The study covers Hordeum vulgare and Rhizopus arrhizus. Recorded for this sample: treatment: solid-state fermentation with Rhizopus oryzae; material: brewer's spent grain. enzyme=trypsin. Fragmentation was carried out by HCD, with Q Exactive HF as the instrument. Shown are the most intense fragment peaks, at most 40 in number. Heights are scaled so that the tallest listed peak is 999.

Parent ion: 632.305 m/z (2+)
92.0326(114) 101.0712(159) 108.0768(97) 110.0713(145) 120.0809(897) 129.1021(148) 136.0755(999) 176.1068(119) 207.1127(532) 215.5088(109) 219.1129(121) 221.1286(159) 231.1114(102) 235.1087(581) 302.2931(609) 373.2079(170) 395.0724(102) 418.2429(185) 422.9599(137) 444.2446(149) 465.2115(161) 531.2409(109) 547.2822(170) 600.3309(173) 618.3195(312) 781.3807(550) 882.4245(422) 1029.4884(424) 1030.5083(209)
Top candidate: YAFTYAESVGR [near certain, 99%]
Molecular formula: C58H82N14O18 | Calculated mass: 1262.5932 Da | Explained intensity: 66% | Bonds covered: 6 of 10 | Neutral mass: 1262.595 Da | Order not shown by the fragments: Y1-A2, S8-R11
Fragment ions: 418.2429 = y4, 547.2822 = y5 +E, 618.3195 = y6 +A, 781.3807 = y7 +Y, 882.4245 = y8 +T, 1029.4884 = y9 +F, 235.1087 = b2 +YA, 465.2115 = b4-H2O, 207.1127 = a2, 219.1129 = AF internal, 120.0809 = Imm-F, 136.0755 = Imm-Y